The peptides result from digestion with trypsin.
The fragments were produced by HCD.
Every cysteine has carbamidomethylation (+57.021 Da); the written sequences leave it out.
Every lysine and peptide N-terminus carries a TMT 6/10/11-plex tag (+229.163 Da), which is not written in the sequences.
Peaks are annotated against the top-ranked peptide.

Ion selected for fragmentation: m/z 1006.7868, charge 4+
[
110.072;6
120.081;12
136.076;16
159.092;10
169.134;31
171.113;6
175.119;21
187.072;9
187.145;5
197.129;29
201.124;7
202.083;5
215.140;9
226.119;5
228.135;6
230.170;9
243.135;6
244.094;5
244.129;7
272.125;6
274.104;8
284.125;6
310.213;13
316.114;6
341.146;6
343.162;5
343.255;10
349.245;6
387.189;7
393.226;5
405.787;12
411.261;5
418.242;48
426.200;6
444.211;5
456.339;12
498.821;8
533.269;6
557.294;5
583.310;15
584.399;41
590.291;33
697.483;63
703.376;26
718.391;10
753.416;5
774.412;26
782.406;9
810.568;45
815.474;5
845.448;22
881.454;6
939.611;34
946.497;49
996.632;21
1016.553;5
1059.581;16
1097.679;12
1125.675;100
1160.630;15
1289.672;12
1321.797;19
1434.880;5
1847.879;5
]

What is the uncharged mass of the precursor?
The neutral mass is 4023.118 Da, from (m/z − 1.00728) × 4.

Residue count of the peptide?
Residues: 37.

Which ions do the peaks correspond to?
- 169.134: PV-CO internal
- 171.113: VA internal
- 175.119: y1
- 187.072: EG internal
- 187.145: LT-CO internal
- 197.129: PV internal
- 201.124: VT internal
- 202.083: SN internal
- 215.140: LT internal
- 226.119: TAA-H2O internal
- 230.170: whole tag
- 243.135: IE internal
- 244.094: NE internal
- 244.129: TAA internal
- 272.125: GDV internal
- 274.104: TGD internal
- 284.125: GEP internal
- 310.213: PVL internal
- 316.114: EGE internal
- 343.162: GDVA internal
- 343.255: b1
- 387.189: LTGD internal
- 411.261: PVLT internal
- 418.242: y4
- 456.339: b2
- 533.269: y5
- 583.310: PVLTGD internal
- 584.399: b3
- 590.291: y6
- 697.483: b4
- 703.376: y7
- 774.412: y8
- 810.568: b5
- 845.448: y9
- 939.611: b6
- 946.497: y10
- 996.632: b7
- 1059.581: y11
- 1097.679: a8
- 1125.675: b8
- 1160.630: y12
- 1289.672: y13
- 1321.797: b10
- 1434.880: b11
- 1847.879: y18

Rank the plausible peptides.
1) LLQIIEGEPVLTGDVAVVTSNNNEETITAALGDSGVR (99%)

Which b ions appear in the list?
b1, b2, b3, b4, b5, b6, b7, b8, b10 and b11.